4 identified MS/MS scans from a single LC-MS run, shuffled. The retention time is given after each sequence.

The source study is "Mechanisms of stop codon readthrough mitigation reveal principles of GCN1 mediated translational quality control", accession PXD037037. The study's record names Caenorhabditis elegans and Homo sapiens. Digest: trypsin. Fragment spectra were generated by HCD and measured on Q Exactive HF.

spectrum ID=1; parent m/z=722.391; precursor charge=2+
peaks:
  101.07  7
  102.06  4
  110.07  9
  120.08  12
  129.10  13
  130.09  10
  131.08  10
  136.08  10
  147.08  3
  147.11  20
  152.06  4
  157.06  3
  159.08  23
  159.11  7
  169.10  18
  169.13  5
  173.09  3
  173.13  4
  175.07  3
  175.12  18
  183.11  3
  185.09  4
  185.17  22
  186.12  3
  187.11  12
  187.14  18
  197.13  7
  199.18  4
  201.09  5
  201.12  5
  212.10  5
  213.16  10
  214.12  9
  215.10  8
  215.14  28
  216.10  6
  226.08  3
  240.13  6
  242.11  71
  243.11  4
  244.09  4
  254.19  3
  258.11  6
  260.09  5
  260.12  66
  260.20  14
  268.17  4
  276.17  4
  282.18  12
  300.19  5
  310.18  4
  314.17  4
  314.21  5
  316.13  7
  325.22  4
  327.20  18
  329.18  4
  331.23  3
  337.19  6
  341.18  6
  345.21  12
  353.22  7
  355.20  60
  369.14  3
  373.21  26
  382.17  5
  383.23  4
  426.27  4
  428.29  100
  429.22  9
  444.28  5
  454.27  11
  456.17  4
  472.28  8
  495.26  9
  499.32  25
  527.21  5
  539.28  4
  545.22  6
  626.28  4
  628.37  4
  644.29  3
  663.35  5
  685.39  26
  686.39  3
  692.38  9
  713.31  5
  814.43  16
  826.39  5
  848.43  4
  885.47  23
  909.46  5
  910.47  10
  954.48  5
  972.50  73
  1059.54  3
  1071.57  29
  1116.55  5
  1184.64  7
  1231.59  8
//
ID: SATLVSAEGEAPAIK
Reliability: high
Identified fragments:
428.29	y4
972.50	y10
242.11	b3-H2O
260.12	b3
355.20	b4-H2O
1071.57	y11
215.14	int TL
373.21	b4
685.39	y7
499.32	y5
885.47	y9
159.08	b2
185.17	int LV-CO
147.11	y1
187.14	int TL-CO
169.10	int AP
814.43	y8
260.20	y2
129.10	y1-H2O
282.18	int PAI
187.11	int VS
345.21	a4
454.27	b5-H2O
130.09	y1-NH3
131.08	a2
213.16	int LV
472.28	b5
159.11	int VS-CO
353.22	int APAI
197.13	int TL-H2O
1184.64	y12
258.11	int AEG
240.13	int APA
444.28	a5
314.21	y3-NH3
300.19	int LVS
201.09	int AE
628.37	y6
102.06	imm(E)
173.09	int AT
331.23	y3
RT (min): 82.7

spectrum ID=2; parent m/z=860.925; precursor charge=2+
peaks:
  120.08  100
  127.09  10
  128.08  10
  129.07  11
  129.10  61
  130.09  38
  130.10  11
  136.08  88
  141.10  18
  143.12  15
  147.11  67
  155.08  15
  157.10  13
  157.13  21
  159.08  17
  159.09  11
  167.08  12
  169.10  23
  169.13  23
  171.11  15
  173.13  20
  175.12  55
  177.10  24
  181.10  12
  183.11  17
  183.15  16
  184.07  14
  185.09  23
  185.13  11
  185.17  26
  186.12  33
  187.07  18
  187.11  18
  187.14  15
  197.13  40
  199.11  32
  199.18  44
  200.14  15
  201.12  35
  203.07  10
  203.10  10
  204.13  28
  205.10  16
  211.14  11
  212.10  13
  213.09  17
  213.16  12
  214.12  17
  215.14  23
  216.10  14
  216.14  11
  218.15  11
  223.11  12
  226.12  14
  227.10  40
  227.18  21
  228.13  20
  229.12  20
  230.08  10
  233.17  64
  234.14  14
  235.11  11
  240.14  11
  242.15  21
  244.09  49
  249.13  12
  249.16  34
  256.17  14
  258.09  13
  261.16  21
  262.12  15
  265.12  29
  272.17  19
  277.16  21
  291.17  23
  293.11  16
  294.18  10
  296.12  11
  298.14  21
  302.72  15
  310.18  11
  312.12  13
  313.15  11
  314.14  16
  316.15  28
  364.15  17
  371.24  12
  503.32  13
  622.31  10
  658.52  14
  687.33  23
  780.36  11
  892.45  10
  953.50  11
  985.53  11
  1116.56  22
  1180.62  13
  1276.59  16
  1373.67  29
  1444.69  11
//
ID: YIAPC[Carbamidomethyl]MDSADLIVPR
Reliability: high
Identified fragments:
136.08	imm(Y)
175.12	y1
249.16	a2
1373.67	y12
687.33	y12++
1116.56	y10
277.16	b2
272.17	y2
1276.59	y11
371.24	y3
985.53	y9
1444.69	y13
RT (min): 134.5

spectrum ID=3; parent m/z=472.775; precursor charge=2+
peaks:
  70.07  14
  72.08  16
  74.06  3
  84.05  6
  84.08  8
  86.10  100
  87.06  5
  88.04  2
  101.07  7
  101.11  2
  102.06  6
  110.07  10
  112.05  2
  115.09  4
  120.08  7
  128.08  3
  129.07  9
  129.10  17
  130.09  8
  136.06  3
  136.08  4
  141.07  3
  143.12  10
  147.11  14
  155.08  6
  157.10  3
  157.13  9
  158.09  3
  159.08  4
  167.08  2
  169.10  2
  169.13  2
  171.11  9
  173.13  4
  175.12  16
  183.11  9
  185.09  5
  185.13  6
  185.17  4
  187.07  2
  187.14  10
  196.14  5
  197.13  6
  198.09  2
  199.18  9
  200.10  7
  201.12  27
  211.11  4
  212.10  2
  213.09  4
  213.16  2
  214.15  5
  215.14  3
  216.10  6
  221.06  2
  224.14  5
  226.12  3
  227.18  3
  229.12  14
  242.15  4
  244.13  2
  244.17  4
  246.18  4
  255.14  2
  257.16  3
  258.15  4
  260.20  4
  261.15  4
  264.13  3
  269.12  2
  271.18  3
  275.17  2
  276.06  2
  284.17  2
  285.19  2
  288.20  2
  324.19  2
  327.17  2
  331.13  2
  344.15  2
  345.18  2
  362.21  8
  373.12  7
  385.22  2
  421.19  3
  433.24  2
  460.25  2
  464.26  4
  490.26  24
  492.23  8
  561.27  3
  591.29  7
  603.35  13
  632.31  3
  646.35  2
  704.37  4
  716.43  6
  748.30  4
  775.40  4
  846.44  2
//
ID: EVIIGASQK
Reliability: high
Identified fragments:
86.10	imm(L/I)
201.12	a2
490.26	y5
129.10	y1-H2O
72.08	imm(V)
147.11	y1
229.12	b2
603.35	y6
143.12	int IG-CO
199.18	int II-CO
171.11	int IG
129.07	int GA
362.21	y3
130.09	y1-NH3
84.08	imm(K-NH3)
101.07	imm(Q)
102.06	a1
716.43	y7
84.05	imm(E-H2O)
216.10	int SQ
242.15	int IGA
258.15	y2-NH3
159.08	int AS
464.26	precursor-NH3++
185.17	int VI-CO
211.11	b2-H2O
141.07	int AS-H2O
257.16	y2-H2O
227.18	int II
324.19	b3-H2O
275.17	y2
198.09	int SQ-H2O
213.16	int VI
101.11	imm(K)
433.24	y4
344.15	int GASQ
345.18	y3-NH3
RT (min): 39.8

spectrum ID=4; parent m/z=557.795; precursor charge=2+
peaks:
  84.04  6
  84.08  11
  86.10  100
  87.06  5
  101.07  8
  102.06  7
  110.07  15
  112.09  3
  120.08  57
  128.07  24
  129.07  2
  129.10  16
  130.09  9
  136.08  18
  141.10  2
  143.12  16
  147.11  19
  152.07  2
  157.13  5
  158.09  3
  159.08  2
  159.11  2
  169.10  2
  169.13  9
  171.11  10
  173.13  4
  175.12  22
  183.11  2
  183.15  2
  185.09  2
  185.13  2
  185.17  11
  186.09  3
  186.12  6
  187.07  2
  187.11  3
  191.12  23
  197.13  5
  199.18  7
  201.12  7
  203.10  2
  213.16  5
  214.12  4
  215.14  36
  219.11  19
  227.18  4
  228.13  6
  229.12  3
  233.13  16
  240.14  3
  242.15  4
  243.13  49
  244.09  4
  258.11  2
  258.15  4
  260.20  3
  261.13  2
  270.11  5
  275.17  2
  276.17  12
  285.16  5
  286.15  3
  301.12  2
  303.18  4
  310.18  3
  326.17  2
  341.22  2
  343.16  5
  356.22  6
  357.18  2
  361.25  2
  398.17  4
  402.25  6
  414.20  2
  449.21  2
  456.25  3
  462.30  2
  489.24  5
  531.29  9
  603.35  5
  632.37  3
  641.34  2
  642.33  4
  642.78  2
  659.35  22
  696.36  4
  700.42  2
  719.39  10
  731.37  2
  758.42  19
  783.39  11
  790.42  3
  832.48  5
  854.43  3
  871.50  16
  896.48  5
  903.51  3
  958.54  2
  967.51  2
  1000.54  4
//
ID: FAISSM[Oxidation]TTLK
Reliability: high
Identified fragments:
86.10	imm(L/I)
120.08	imm(F)
191.12	a2
219.11	b2
147.11	y1
129.10	y1-H2O
783.39	y7
84.08	imm(K-NH3)
719.39	y7-CH4SO
130.09	y1-NH3
832.48	y8-CH4SO
896.48	y8
696.36	y6
260.20	y2
361.25	y3
462.30	y4
967.51	y9
RT (min): 75.8